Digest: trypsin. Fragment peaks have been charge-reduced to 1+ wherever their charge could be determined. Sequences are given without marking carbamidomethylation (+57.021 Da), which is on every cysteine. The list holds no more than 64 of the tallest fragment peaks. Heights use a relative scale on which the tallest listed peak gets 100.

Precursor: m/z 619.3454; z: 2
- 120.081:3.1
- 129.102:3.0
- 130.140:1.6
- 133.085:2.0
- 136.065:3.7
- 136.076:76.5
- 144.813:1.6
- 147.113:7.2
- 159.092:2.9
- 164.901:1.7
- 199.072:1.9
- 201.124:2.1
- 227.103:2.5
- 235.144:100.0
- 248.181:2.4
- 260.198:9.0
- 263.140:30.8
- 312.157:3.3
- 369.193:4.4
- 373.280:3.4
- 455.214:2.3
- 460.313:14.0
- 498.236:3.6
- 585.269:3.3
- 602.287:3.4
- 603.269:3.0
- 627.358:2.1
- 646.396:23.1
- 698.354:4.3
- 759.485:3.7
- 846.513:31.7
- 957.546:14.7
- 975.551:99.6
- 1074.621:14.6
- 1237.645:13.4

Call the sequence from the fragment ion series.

Precursor neutral mass is 1236.676 Da (m/z 619.3454, charge state 2+).

y ions, from the C-terminus, starting at water plus a proton (19.018):
y1 147.113: +128.095 = K
y2 260.198: +113.085 = L/I
y3 373.280: +113.082 = L/I
y4 460.313: +87.033 = S
y5 646.396: +186.083 = W
y6 759.485: +113.089 = L/I
y7 846.513: +87.028 = S
y8 975.551: +129.038 = E
y9 1074.621: +99.070 = V
Subtract the last y ion from the whole peptide (MH+): 163.06 = Y

YVESIWSLLK, calculated mass 1236.675 Da, is the peptide that was matched. Caveat: nothing in these steps tells L from I.

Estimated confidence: confident
Labelled peaks: y(1) 147.11 | y(2) 260.20 | y(3) 373.28 | y(4) 460.31 | y(5) 646.40 | y(6) 759.49 | y(7) 846.51 | y(8) 975.55 | y(9) 1074.62 | b(2) 263.14 | y(1)-H2O 129.10 | y(8)-H2O 957.55 | a(2) 235.14 | int SI 201.12 | Y immonium 136.08 | W immonium 159.09